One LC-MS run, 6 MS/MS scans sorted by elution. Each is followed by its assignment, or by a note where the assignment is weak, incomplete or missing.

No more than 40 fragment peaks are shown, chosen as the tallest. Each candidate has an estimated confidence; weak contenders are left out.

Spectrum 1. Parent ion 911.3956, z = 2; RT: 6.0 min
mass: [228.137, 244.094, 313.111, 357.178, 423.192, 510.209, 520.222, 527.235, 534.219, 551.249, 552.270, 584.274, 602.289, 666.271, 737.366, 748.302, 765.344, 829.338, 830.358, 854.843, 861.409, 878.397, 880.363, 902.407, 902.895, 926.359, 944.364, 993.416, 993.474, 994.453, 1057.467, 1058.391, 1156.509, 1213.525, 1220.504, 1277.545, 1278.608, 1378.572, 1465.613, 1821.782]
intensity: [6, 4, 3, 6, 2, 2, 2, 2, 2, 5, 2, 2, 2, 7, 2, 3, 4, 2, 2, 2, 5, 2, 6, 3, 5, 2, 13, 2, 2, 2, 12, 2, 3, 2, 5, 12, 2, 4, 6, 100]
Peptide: LNESTGYIDYDQM[Oxidation]EK (0.99)
Cleavages seen: 12 of 14
Peak identities: 1821.782 [precursor] | 944.364 [y7] | 1277.545 [y10] | 1057.467 [y8] | 666.271 [y5] | 1465.613 [y12] | 357.178 [b3] | 228.137 [b2] | 880.363 [y7-CH4SO] | 902.895 [precursor-NH3²⁺] | 861.409 [b8-NH3] | 551.249 [y4] | 1220.504 [y9] | 765.344 [b7] | 244.094 [internal NE] | 1378.572 [y11] | 1156.509 [b10] | 748.302 [b7-NH3] | 902.407 [precursor-H2O²⁺] | 423.192 [y3] | 534.219 [y4-NH3] | 829.338 [y6] | 520.222 [y8-H2O²⁺] | 584.274 [b6-H2O] | 602.289 [b6] | 854.843 [y14²⁺] | 926.359 [y7-H2O]

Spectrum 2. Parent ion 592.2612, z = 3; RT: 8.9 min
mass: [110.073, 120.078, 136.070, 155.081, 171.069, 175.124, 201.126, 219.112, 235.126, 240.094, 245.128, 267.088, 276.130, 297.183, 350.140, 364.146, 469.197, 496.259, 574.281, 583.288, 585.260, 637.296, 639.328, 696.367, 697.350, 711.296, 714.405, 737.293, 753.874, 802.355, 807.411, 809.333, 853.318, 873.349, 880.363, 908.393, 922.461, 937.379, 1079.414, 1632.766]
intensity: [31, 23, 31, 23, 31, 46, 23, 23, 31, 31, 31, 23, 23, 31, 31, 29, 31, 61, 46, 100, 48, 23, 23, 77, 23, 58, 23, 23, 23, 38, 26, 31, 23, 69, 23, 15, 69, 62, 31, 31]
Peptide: TS[Phospho]PSREDPELSSFSR (0.80) / T[Phospho]SPSREDPELSSFSR (0.05)
Peak identities (top candidate): 583.288 [y5] | 696.367 [y6] | 922.461 [y8] | 496.259 [y4] | 245.128 [y2-NH3] | 1079.414 [b9] | 807.411 [y7-H2O] | 120.078 [F immonium] | 753.874 [y13²⁺] | 853.318 [b7]

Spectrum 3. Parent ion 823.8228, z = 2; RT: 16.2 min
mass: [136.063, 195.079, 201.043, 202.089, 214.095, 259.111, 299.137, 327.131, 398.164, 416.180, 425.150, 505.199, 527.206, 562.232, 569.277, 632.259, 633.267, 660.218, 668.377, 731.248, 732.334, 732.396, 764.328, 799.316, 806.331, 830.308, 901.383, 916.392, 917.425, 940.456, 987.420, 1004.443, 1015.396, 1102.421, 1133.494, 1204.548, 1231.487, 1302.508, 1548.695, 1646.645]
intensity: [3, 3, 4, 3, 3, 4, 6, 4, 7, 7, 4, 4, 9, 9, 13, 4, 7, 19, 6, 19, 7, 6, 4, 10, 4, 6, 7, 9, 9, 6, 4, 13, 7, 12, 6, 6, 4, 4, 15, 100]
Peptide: ESGAAESNAVAGGM[Oxidation]GS[Phospho]R (0.90)
Cleavages seen: 7 of 16
Peak identities: 1646.645 [precursor] | 731.248 [y7] | 660.218 [y6] | 1004.443 [y11-H3PO4] | 1102.421 [y11] | 799.316 [b9-H2O] | 562.232 [y6-H3PO4] | 916.392 [b10] | 527.206 [b6-H2O] | 917.425 [y10-H3PO4] | 416.180 [b5] | 732.334 [y8-H3PO4] | 398.164 [b5-H2O] | 633.267 [y7-H3PO4] | 1015.396 [y10] | 1204.548 [y13-H3PO4] | 830.308 [y8] | 1133.494 [y12-H3PO4] | 327.131 [b4-H2O] | 632.259 [b7] | 987.420 [b11] | 1231.487 [y12] | 1302.508 [y13]

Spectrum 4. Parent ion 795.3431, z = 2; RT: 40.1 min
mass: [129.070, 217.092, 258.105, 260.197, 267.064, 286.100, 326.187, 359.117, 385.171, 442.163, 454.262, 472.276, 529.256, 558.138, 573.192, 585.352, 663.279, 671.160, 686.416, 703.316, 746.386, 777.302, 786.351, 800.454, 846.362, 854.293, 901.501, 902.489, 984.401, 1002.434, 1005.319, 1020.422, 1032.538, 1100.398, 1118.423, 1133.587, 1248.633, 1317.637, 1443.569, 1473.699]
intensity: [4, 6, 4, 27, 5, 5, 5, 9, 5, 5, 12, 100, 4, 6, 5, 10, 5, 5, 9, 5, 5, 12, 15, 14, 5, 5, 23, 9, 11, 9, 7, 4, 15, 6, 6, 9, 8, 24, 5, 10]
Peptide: SSS[Phospho]DTMTNTLPDLK (0.60) / S[Phospho]SSDTMTNTLPDLK (0.20) / SS[Phospho]SDTMTNTLPDLK (0.15)
Peak identities (top candidate): 472.276 [y4] | 260.197 [y2] | 1317.637 [y12-H3PO4] | 901.501 [y8] | 1032.538 [y9] | 786.351 [precursor-H2O²⁺] | 800.454 [y7] | 454.262 [y4-H2O] | 585.352 [y5] | 359.117 [b4-H3PO4] | 686.416 [y6] | 1133.587 [y10] | 1248.633 [y11] | 1005.319 [b9] | 558.138 [b5] | 1118.423 [b10] | 1100.398 [b10-H2O] | 1443.569 [b13] | 1020.422 [b10-H3PO4]

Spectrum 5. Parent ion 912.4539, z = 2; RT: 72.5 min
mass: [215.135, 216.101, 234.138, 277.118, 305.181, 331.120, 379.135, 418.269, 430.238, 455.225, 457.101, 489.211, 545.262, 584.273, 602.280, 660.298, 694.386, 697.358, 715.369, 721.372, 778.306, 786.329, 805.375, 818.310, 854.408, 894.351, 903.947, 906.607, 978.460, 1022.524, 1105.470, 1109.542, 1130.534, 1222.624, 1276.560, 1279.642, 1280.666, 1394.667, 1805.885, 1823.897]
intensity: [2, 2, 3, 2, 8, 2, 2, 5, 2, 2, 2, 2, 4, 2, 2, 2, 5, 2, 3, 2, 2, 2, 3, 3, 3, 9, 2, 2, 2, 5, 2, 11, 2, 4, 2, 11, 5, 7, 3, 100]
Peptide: ITSQDGLSDNVFEIASK (0.99)
Cleavages seen: 9 of 16
Peak identities: 1823.897 [precursor] | 1109.542 [y10] | 1279.642 [y12] | 305.181 [y3] | 1394.667 [y13] | 418.269 [y4] | 694.386 [y6] | 1022.524 [y9] | 1222.624 [y11] | 545.262 [b5] | 805.375 [y15²⁺] | 715.369 [b7] | 215.135 [b2] | 697.358 [b7-H2O] | 602.280 [b6] | 584.273 [b6-H2O] | 903.947 [precursor-NH3²⁺] | 1130.534 [b11]

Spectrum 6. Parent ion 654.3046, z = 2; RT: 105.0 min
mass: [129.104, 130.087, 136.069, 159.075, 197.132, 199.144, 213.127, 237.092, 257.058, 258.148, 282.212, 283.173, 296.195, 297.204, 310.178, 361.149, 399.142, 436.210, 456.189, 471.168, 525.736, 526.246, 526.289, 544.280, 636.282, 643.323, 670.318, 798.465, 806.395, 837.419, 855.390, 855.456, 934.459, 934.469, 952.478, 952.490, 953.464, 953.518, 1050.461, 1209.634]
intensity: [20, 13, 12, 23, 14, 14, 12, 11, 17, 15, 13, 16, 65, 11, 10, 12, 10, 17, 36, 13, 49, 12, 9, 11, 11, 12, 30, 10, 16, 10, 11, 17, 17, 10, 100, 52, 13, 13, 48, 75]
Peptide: TGVPGKGS[Phospho]FSYK (0.85)
Cleavages seen: 4 of 11
Peak identities: 952.490 [y9-H3PO4] | 525.736 [y9²⁺] | 1050.461 [y9] | 670.318 [y6-H3PO4] | 159.075 [b2] | 129.104 [y1-H2O] | 258.148 [b3] | 130.087 [y1-NH3] | 544.280 [y4] | 310.178 [y2] | 526.289 [y10-H3PO4²⁺]

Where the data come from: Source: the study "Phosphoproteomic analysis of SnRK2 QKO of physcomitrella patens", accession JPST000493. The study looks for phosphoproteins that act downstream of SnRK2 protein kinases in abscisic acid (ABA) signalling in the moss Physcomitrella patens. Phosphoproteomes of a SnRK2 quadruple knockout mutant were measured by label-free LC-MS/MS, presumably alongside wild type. Phosphopeptide analysis by LC-MS/MS on a TripleTOF 5600; identification with Mascot and label-free quantification with Skyline. Sample details: organism: Physcomitrella patens. Protease for the digest: trypsin. Data were collected on TripleTOF 5600.